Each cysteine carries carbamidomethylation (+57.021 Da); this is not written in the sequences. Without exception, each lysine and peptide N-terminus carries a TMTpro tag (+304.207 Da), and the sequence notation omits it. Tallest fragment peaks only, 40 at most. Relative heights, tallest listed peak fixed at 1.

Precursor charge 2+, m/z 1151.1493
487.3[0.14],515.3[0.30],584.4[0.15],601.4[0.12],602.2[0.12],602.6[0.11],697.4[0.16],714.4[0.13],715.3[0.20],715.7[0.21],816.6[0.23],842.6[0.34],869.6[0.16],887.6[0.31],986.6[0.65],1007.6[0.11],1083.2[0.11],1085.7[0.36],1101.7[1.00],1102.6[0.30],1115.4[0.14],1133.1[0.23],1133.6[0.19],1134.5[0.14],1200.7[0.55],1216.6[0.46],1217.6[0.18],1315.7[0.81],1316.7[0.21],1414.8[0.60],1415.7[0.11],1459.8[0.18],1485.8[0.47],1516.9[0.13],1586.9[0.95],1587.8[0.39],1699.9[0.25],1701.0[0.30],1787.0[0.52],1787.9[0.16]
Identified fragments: {"1101.7": "y11", "1586.9": "y16", "1315.7": "y13", "986.6": "b7", "1414.8": "y14", "1200.7": "b9", "1787.0": "y18", "1485.8": "y15", "1216.6": "y12", "1085.7": "b8", "842.6": "y9", "887.6": "b6", "1102.6": "y11 isotope", "1701.0": "b14", "515.3": "b2", "1699.9": "y17", "816.6": "b5", "1316.7": "y13 isotope", "715.7": "b4", "1459.8": "b11", "1217.6": "y12 isotope", "1787.9": "y18 isotope", "869.6": "b6-H2O", "697.4": "b4-H2O or y7-NH3", "584.4": "b3-H2O", "487.3": "a2", "714.4": "y7", "1516.9": "b12", "601.4": "y6", "1415.7": "y14 isotope"}
Suggested sequence: PISITAVVDCVGALAAGNLR 99%
PTMs: only the fixed ones
Calculated monoisotopic mass: 2300.2847 Da
Intensity explained: 86%
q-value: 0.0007
Source protein: Uncharacterized protein (KY5_6404c, A0A291QIL1)
Location: 14-33
Order not fixed by the main ion series: P1-I2, C10-V11, A15-R20

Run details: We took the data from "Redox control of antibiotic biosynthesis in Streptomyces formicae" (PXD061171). Organism of origin: Streptomyces formicae. The sample: material: whole-cell biomass; medium: SFM agar; time: 5 days growth. The protease here was trypsin. Tandem mass spectra were obtained on Orbitrap Eclipse by means of CID fragmentation. The fragment scans are low resolution (about ±0.5 m/z).